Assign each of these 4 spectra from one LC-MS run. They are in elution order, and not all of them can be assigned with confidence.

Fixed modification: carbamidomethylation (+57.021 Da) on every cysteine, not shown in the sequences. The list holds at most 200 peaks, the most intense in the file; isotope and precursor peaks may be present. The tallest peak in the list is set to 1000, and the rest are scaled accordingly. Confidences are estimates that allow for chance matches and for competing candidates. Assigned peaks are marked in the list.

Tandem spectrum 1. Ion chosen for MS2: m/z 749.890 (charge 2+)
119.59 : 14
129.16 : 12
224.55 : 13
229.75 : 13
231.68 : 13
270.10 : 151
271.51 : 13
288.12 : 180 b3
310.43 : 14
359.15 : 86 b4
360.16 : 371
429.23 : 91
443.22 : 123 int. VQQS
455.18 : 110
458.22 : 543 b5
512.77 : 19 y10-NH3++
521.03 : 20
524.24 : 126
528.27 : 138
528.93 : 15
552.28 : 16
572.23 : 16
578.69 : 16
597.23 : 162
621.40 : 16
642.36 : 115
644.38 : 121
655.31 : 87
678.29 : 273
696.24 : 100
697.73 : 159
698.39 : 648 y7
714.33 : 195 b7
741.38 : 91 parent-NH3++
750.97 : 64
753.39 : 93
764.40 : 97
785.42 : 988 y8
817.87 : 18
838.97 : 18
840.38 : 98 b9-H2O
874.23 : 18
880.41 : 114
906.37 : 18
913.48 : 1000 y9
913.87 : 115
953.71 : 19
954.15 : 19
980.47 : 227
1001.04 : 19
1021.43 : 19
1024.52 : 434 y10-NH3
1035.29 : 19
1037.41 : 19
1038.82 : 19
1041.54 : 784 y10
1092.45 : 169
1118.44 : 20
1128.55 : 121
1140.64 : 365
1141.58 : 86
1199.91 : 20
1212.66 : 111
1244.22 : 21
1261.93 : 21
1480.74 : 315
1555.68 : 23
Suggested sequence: [Acetyl]-SSAAVQQSGPAIANR
Match confidence: strong, 90%
Formula: C61H103N21O23; Monoisotopic mass: 1497.7536 Da; Bond coverage: 6 of 14; Observed mass: 1497.765 Da; Order not fixed by the main ion series: S1-A3, G9-R15

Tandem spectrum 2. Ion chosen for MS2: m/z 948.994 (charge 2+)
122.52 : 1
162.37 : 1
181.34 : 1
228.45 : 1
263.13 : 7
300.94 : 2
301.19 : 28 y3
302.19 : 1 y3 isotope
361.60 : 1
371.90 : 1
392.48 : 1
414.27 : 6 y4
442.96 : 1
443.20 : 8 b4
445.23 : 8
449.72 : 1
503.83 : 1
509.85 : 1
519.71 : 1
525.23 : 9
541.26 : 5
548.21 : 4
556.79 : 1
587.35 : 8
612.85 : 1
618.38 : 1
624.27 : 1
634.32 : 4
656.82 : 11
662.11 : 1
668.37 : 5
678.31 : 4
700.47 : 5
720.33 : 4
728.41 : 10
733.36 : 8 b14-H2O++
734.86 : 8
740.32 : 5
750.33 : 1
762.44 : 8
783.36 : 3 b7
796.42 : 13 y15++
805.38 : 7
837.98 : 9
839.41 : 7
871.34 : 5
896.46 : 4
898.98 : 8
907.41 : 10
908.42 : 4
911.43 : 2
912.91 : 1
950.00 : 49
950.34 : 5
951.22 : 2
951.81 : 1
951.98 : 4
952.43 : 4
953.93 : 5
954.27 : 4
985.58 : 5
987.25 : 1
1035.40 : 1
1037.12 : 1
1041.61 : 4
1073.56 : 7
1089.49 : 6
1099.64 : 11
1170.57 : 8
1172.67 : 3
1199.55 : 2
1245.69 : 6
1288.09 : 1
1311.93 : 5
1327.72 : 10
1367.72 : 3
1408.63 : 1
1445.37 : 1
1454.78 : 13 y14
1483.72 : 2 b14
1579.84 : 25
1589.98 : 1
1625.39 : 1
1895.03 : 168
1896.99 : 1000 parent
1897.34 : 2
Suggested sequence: AFSHPWGQSSIIATIPGK
Match confidence: weak, 60%
Observed mass: 1895.973 Da

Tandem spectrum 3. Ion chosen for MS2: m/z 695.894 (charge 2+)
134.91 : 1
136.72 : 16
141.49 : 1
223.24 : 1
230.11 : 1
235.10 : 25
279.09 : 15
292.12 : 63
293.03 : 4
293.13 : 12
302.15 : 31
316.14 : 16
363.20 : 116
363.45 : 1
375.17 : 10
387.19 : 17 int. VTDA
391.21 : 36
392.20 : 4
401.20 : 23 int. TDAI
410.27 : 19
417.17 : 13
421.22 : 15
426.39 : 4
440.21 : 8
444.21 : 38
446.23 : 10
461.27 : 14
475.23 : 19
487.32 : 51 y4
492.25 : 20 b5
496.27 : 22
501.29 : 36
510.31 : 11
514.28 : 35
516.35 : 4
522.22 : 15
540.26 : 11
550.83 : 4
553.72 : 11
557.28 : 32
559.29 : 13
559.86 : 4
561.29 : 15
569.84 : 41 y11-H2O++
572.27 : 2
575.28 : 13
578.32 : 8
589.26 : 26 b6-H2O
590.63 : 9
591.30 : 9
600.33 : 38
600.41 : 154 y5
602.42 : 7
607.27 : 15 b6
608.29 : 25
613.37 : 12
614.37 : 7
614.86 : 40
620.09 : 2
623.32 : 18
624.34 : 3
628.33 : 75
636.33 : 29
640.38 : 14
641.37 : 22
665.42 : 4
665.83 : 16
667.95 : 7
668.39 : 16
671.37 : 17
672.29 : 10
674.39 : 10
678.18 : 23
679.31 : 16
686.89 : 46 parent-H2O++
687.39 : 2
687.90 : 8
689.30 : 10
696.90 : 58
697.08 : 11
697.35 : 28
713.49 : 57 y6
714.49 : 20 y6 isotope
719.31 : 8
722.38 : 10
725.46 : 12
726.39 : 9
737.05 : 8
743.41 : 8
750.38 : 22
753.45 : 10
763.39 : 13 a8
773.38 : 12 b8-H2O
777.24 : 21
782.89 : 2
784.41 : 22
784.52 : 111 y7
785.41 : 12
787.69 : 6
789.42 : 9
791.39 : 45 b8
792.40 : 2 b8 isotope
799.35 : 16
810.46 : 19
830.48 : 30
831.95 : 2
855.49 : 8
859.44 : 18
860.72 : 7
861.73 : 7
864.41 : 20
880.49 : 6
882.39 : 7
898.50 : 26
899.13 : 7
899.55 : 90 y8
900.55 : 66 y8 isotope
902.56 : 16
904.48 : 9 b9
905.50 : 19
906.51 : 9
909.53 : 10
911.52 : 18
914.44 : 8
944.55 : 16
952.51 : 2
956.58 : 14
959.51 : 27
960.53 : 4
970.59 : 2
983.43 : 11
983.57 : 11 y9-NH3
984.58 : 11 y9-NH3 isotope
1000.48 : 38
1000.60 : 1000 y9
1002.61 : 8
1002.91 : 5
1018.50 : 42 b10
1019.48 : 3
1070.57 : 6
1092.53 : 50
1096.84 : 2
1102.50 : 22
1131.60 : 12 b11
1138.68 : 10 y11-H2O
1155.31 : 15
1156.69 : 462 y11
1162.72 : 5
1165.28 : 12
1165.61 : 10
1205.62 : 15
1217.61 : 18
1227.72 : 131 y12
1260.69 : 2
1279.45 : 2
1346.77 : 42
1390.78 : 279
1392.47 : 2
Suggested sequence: YAGVTDAIINIIK
Match confidence: very strong, 99%
Formula: C64H107N15O19; Monoisotopic mass: 1389.7868 Da; Bond coverage: 10 of 12; Observed mass: 1389.773 Da; Order not fixed by the main ion series: G3-V4, I12-K13

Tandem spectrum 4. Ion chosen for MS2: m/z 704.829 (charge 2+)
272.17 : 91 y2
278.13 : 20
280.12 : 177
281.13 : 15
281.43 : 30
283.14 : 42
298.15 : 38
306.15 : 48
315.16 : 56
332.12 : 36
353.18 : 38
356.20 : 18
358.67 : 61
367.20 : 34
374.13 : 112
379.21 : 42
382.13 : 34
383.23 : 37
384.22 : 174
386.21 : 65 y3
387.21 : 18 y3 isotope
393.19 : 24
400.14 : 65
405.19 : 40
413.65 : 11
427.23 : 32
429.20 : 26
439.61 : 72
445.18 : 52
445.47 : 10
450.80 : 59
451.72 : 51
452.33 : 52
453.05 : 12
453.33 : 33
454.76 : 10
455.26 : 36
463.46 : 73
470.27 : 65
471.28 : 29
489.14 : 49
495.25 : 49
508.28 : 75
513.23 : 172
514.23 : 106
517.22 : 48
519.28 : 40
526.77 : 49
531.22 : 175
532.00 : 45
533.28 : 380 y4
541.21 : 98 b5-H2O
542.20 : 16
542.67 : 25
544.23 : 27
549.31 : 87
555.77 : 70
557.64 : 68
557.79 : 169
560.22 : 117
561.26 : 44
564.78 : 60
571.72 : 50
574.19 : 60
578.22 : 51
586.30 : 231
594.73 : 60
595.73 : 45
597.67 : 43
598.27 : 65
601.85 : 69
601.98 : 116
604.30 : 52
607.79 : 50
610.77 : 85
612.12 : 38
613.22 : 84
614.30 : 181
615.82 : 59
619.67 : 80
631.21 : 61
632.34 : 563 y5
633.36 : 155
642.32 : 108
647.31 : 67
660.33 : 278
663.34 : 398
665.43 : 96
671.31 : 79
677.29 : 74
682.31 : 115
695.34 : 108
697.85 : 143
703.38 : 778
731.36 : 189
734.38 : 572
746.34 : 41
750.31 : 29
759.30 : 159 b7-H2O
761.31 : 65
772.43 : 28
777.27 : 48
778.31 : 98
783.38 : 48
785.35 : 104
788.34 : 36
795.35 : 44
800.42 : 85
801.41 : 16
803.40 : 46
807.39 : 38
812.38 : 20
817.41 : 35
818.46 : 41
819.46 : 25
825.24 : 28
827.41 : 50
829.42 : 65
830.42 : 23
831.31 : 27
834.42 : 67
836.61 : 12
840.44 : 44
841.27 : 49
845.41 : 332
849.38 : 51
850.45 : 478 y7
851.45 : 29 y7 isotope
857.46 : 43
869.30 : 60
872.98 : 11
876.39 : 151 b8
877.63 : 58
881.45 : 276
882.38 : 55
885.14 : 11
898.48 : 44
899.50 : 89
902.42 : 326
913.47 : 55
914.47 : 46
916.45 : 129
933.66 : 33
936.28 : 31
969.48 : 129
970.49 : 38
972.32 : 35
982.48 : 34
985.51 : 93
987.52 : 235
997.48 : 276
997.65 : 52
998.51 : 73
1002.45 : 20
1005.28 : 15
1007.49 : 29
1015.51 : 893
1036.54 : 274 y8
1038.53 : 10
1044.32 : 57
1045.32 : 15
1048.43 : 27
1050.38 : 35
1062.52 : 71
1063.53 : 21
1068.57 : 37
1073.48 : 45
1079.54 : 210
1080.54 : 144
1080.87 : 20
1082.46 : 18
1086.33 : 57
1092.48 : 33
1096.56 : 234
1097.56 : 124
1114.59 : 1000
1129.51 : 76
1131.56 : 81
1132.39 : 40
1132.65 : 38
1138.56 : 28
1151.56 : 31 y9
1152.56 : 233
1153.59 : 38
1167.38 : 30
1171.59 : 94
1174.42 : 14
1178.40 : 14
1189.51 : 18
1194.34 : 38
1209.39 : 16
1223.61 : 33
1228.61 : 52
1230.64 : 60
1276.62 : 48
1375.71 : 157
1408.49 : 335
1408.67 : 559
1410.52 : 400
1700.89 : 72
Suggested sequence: EGADWFAVFNPR
Match confidence: strong, 90%
Formula: C66H89N17O18; Monoisotopic mass: 1407.6571 Da; Bond coverage: 7 of 11; Observed mass: 1407.643 Da; Order not fixed by the main ion series: E1-A3, F6-A7, P11-R12

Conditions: The sample was taken from Periconia digitata. Recorded for this sample: strain: Y3 (CNCM I-4278); material: mycelium. Digestion enzyme: trypsin. Instrument used: timsTOF Pro.